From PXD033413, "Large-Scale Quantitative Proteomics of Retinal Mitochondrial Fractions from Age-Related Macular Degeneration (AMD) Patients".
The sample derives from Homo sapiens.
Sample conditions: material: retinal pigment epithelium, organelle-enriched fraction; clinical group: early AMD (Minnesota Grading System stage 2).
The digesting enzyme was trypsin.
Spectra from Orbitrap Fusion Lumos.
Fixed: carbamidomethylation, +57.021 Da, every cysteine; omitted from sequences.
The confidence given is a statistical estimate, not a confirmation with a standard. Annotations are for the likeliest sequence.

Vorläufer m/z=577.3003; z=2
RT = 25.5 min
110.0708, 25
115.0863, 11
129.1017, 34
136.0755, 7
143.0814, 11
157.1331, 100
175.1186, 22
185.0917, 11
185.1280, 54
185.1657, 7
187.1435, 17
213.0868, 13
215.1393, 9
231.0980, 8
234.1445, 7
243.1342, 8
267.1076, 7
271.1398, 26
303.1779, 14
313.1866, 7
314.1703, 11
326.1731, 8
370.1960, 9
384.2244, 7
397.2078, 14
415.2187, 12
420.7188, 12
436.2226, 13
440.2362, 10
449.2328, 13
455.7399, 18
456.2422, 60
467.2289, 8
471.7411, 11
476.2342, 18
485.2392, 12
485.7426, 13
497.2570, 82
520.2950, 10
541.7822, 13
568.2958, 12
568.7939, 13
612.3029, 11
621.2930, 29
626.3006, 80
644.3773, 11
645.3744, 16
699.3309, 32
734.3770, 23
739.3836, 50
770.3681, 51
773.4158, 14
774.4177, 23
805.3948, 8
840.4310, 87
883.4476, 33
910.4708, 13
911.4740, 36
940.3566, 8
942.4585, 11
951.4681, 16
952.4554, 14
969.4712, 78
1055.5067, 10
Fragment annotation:
- 175.1186: y1 +R
- 303.1779: y2 +Q
- 440.2362: y3 +H
- 497.2570: y4 +G
- 626.3006: y5 +E
- 739.3836: y6 +L
- 370.1960: y6(2+)
- 840.4310: y7 +T
- 420.7188: y7(2+)
- 969.4712: y8 +E
- 485.2392: y8(2+)
- 541.7822: y9(2+) +L
- 185.1280: b2 +AL
- 314.1703: b3 +E
- 415.2187: b4 +T
- 951.4681: y8-H2O
- 952.4554: y8-NH3
- 476.2342: y8-H2O(2+)
- 397.2078: b4-H2O
- 157.1331: a2
- 568.2958: p-H2O(2+)
- 187.1435: internal TL-CO
- 213.0868: internal ET-H2O
- 215.1393: internal TL
- 231.0980: internal ET
- 243.1342: internal LE
- 110.0708: Imm-H
- 485.7426: y8(2+) M+1
- 568.7939: p-H2O(2+) M+1
Call: ALETLEGHQR (prob. 99%)
Modified residues: none | Explained intensity: 58% | Protein match: Flotillin-1 (FLOT1, O75955) | Location: 100-109 | Observed mass: 1152.586 Da | Order taken from the database: none